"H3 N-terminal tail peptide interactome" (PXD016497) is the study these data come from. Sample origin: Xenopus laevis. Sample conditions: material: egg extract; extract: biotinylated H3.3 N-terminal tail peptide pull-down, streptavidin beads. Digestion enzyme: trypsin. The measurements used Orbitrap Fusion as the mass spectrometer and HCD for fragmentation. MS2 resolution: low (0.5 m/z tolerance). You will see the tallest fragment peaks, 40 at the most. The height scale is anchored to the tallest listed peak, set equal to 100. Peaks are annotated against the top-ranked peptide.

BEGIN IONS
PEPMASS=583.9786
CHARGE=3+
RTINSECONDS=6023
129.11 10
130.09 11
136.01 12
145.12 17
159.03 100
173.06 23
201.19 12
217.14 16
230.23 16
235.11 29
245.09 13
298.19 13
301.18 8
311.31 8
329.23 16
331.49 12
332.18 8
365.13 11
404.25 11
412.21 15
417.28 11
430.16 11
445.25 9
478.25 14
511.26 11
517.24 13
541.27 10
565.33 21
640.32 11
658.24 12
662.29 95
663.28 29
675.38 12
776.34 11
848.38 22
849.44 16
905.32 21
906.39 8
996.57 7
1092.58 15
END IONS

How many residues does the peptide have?
Number of residues: 16.

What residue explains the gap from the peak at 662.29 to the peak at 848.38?
The match is tryptophan (W): gap 186.09, residue mass 186.08.

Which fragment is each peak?
  365.13 y3
  478.25 y4
  565.33 y5
  662.29 y6
  332.18 y6^2+
  848.38 y7
  1092.58 y9
  173.06 b2
  329.23 b4
  430.16 b5
  658.24 b7
  129.11 y1-18
  130.09 y1-17
  311.31 b4-18
  412.21 b5-18
  511.26 b6-18
  640.32 b7-18
  145.12 a2
  301.18 a4
  159.03 immonium W
  663.28 y6 iso1

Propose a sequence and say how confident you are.
TAGVTVEPFWPSLFAK, probability 0.99

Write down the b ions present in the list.
b2, b4, b5 and b7.

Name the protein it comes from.
Large ribosomal subunit protein P1 (rplp1.L, Q6P699), residues 34 to 49; the same sequence is also encoded elsewhere (other genes: 1).